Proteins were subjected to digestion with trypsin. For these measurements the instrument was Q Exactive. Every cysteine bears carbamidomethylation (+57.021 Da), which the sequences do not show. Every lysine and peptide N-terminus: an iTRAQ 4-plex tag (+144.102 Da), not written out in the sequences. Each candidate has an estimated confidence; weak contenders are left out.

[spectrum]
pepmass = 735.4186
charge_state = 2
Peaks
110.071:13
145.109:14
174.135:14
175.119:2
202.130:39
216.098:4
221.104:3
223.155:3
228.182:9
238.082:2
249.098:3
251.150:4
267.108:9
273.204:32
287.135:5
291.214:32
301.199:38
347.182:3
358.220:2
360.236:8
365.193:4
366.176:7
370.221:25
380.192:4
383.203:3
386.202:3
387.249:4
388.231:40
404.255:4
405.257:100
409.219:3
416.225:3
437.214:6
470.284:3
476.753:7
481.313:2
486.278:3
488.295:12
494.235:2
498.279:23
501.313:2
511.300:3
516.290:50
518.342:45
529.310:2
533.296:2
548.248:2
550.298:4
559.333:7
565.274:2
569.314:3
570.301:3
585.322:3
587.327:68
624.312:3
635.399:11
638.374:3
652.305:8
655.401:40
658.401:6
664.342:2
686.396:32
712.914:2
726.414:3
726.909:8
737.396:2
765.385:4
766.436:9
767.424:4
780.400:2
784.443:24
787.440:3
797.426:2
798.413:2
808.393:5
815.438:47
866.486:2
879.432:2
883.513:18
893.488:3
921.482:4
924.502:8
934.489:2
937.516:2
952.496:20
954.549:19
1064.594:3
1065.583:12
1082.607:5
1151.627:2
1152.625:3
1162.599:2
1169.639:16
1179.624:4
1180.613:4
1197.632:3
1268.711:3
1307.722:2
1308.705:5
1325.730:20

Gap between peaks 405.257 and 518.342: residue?
The spacing comes out at 113.085. That corresponds to leucine or isoleucine (L/I), residue mass 113.084.

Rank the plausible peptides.
GVSQAVEHINK
Match probability: 99%

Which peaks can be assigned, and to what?
405.257: y2+ | 587.327: b5+ | 516.290: b4+ | 815.438: b7+ | 518.342: y3+ | 388.231: b3+ | 655.401: y4+ | 202.130: b1+ | 301.199: b2+ | 686.396: b6+ | 291.214: y1+ | 273.204: a2+ | 370.221: b3-H2O+ | 784.443: y5+ | 498.279: b4-H2O+ | 952.496: b8+ | 954.549: y7+ | 883.513: y6+ | 1169.639: y9+ | 174.135: a1+ | 145.109: intact tag | 110.071: imm. H | 488.295: a4+ | 1065.583: b9+ | 766.436: y5-H2O+ | 267.108: internal EH | 360.236: a3+ | 924.502: a8+ | 726.909: precursor-NH3++ | 366.176: internal VEH | 559.333: a5+ | 476.753: b8++ | 658.401: a6+ | 437.214: internal AVEH | 287.135: internal SQA | 1082.607: y8+ | 251.150: internal HI | 387.249: y2-H2O+ | 216.098: internal SQ | 1179.624: b10+ | 380.192: internal EHI | 767.424: y5-NH3+ | 365.193: internal HIN | 787.440: a7+ | 386.202: internal VSQA | 569.314: b5-H2O+ | 1064.594: y8-H2O+ | 223.155: internal HI-CO | 726.414: precursor-H2O++ | 1268.711: y10+ | 638.374: y4-NH3+ | 249.098: internal EH-H2O | 585.322: y9++ | 1152.625: y9-H2O+ iso1 | 570.301: b5-NH3+ | 937.516: y7-NH3+ | 798.413: b7-NH3+ | 1151.627: y9-H2O+ | 501.313: y3-NH3+ | 533.296: b9++ | 866.486: y6-NH3+ | 934.489: b8-H2O+ | 1162.599: b10-NH3+ | 797.426: b7-H2O+ | 494.235: internal EHIN

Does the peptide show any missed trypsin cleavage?
No missed cleavages.

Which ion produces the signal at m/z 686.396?
Identity of m/z 686.396: b6+ - the first 6 residues (GVSQAV), charge 1+.

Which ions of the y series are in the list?
y1, y2, y3, y4, y5, y6, y7, y8, y9 and y10.

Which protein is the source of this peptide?
Alpha-enolase (Eno1, P17182), residues 61 to 71; the same sequence is also encoded elsewhere (other genes: 1).